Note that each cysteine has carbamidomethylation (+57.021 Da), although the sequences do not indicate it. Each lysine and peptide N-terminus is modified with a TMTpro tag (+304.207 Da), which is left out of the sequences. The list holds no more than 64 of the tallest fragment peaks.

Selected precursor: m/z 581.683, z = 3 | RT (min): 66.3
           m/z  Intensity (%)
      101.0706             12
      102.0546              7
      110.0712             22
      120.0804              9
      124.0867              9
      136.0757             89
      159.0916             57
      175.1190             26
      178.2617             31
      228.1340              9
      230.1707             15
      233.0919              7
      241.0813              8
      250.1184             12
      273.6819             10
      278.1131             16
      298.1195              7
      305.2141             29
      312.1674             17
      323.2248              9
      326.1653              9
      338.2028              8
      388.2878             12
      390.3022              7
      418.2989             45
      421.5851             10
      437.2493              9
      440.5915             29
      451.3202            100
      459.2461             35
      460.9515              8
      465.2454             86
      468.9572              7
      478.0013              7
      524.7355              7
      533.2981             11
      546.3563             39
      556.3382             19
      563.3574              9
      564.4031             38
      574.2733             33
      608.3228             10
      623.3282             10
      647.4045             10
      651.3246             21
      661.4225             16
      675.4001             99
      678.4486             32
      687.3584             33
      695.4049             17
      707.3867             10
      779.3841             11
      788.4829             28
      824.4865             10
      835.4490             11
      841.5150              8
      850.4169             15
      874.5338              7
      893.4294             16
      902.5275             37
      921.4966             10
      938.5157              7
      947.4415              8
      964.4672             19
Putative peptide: LQELNYNLK
How sure: 0.99
Modified residues: only the fixed ones; Explained intensity: 47%; Protein match: Signal transducer and activator of transcription (Stat1, A0A087WSP5); Species: Mus musculus
Peaks accounted for: {"y(1)": 451.3202, "y(2)": 564.4031, "y(3)": 678.4486, "y(4)": 841.5150, "b(1)": 418.2989, "b(2)": 546.3563, "b(3)": 675.4001, "b(4)": 788.4829, "b(5)": 902.5275, "y(3)-17": 661.4225, "y(4)-17": 824.4865, "a(1)": 390.3022, "a(3)": 647.4045, "a(5)": 874.5338, "int. LN": 228.1340, "int. NY-28": 250.1184, "int. NY": 278.1131, "imm Q": 101.0706, "imm E": 102.0546, "imm Y": 136.0757, "whole tag": 305.2141}

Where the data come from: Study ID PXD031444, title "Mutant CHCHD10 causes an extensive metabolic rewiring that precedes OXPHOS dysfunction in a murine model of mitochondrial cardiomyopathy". The sample was obtained from Mus musculus. Experimental condition: material: heart. The digestion used trypsin. For these measurements the instrument was Orbitrap Fusion Lumos and fragmentation was done by HCD.